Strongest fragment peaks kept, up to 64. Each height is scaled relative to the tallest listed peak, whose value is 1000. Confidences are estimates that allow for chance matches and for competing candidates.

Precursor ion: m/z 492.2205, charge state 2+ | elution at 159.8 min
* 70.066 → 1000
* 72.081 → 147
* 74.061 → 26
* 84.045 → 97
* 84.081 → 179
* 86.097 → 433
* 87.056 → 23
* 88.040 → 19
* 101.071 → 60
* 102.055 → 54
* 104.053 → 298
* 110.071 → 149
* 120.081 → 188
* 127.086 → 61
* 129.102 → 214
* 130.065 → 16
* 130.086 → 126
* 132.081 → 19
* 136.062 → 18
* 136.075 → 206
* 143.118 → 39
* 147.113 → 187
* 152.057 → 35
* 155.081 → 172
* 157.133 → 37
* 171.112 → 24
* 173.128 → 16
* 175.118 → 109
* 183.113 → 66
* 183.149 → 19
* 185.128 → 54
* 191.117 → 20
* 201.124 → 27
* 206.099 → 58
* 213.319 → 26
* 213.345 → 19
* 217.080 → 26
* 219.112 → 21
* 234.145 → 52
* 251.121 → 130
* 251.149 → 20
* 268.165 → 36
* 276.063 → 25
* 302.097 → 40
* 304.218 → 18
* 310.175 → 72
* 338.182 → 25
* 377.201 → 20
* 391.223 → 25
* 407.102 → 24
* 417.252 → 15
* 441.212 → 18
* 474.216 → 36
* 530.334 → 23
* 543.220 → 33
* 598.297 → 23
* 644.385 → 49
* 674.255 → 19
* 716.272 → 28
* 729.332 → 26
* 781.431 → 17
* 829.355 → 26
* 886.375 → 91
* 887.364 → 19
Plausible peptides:
1. PGLC[Carboxymethyl]NMYK, very high, 98%
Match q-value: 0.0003
Termini: one end was not made by the enzyme
Order not shown by the fragments: C4-N5
Marked peaks: 70.066 immonium P, 86.097 immonium L/I, 104.053 immonium M, 129.102 y1-H2O, 136.075 immonium Y, 147.113 y1, 84.081 immonium K-NH3, 155.081 b2, 130.086 y1-NH3, 886.375 y7, 310.175 y2, 127.086 a2, 143.118 internal GL-CO, 268.165 b3, 543.220 b5, 716.272 y5, 829.355 y6, 276.063 internal C[Carboxymethyl]N, 171.112 internal GL, 407.102 internal C[Carboxymethyl]NM, 87.056 immonium N, 674.255 b6, 441.212 y3

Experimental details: Species in the dataset: Callithrix jacchus and Mus musculus. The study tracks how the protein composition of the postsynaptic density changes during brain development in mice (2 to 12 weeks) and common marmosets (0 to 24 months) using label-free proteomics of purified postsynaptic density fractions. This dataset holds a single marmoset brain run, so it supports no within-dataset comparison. Proteins were subjected to digestion with trypsin. Fragment spectra were generated by HCD and measured on Q Exactive HF-X.